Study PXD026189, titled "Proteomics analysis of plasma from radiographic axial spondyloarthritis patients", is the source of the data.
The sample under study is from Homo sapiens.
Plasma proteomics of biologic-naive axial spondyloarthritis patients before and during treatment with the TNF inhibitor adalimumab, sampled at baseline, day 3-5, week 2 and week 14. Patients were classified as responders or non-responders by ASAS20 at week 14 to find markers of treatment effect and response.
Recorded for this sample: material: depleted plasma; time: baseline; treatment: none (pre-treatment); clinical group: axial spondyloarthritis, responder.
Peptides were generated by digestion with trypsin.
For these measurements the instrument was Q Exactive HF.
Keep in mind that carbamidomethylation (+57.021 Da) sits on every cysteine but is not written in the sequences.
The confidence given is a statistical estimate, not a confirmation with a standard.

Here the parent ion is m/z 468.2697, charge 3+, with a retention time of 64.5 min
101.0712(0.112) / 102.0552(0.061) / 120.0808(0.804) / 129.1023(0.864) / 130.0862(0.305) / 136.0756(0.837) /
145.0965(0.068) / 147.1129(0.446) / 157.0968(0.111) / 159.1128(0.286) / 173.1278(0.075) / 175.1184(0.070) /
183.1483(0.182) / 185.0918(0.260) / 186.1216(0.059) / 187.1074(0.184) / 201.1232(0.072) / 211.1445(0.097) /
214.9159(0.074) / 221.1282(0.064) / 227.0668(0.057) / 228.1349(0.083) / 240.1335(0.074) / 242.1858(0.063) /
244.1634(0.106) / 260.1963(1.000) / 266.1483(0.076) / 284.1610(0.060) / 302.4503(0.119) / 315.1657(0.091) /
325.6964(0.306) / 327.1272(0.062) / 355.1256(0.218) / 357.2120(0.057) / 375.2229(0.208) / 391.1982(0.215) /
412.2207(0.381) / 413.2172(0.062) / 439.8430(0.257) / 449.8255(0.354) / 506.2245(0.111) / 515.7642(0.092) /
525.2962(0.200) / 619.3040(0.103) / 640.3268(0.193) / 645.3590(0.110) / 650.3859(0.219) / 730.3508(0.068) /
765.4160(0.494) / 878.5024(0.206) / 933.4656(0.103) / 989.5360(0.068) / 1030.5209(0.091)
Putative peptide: IPSVQIN(deam)FKDLK [0.99]
Cleavages seen: 8 of 11
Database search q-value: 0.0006
Protein: Apolipoprotein B-100 (APOB, P04114)
Protein positions: 2626-2637
Neutral mass: 1401.787 Da
Assignments: 260.1963 = y2, 129.1023 = y1-18, 120.0808 = immonium F, 765.4160 = y6, 147.1129 = y1, 412.2207 = PSVQ internal, 325.6964 = y5(2+), 130.0862 = y1-17, 159.1128 = SV-28 internal, 185.0918 = PS internal, 650.3859 = y5, 391.1982 = N(deam)FK internal, 375.2229 = y3, 878.5024 = y7, 525.2962 = b5, 640.3268 = PSVQIN(deam) internal, 187.1074 = SV internal, 183.1483 = a2, 101.0712 = immonium Q, 157.0968 = PS-28 internal, 506.2245 = N(deam)FKD internal, 645.3590 = y11(2+), 211.1445 = b2, 315.1657 = SVQ internal, 228.1349 = VQ internal, 266.1483 = PSV-18 internal, 989.5360 = y8-17, 242.1858 = y2-18, 284.1610 = PSV internal, 357.2120 = y3-18